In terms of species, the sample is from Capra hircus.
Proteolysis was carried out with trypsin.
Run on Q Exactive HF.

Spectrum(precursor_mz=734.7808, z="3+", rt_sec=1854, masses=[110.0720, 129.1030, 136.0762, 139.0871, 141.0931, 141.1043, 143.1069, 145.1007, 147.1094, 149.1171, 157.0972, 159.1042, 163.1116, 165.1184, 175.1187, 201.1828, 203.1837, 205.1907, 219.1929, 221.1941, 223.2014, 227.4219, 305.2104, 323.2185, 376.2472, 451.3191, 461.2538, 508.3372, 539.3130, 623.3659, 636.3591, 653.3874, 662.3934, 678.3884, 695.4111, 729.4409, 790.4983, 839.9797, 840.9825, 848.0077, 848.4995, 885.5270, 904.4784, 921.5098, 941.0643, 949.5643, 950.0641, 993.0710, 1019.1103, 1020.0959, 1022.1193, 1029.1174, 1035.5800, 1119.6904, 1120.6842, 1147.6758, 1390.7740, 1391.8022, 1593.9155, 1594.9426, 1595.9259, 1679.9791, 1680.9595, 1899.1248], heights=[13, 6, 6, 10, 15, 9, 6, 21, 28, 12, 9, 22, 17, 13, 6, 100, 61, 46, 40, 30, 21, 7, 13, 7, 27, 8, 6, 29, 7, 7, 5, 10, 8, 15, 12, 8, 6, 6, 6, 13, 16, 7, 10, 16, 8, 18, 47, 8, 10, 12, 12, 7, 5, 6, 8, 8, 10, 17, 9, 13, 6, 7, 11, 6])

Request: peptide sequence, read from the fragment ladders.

Precursor neutral mass is 2201.321 Da (m/z 734.7808, charge state 3+).

y ladder (C-terminus first), start = water + proton (19.018):
y1 451.3191: +432.3013 = K(+304.21)
y2 508.3372: +57.0181 = G
y3 623.3659: +115.0287 = D
Delta mass, final y ion to intact peptide (MH+): 1578.96 = a gap that this step does not resolve

b ladder from the N-terminus, baseline proton = 1.007:
b1 376.2472: +375.2399 = A with the terminal +304.21
b2 539.3130: +163.0658 = Y
b3 695.4111: +156.0981 = R
b5 921.5098: +226.0987 = a gap consistent with E + P
b7 1147.6758: +226.1660 = maybe L/I + L/I

b 1147.6758 plus y 623.3659 differs from the neutral mass plus two protons by 432.29 = K(+304.21)

Sequence with mass gaps: (+304.21)-AYR[226.0987 Da][226.1660 Da]K(+304.21)DGK(+304.21).

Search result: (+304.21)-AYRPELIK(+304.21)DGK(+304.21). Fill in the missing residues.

- PE: calculated 226.095, observed 226.0987
- LI: calculated 226.168, observed 226.1660
Peptide mass: 2201.330 Da (calculated).

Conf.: 99%
Ion assignments: 136.0762 = imm(Y) | 305.2104 = whole tag | 376.2472 = b1 | 451.3191 = y1 | 461.2538 = b5++ | 508.3372 = y2 | 539.3130 = b2 | 623.3659 = y3 | 678.3884 = b3-NH3 | 695.4111 = b3 | 790.4983 = b8++ | 848.0077 = b9++ | 904.4784 = b5-NH3 | 921.5098 = b5 | 1147.6758 = b7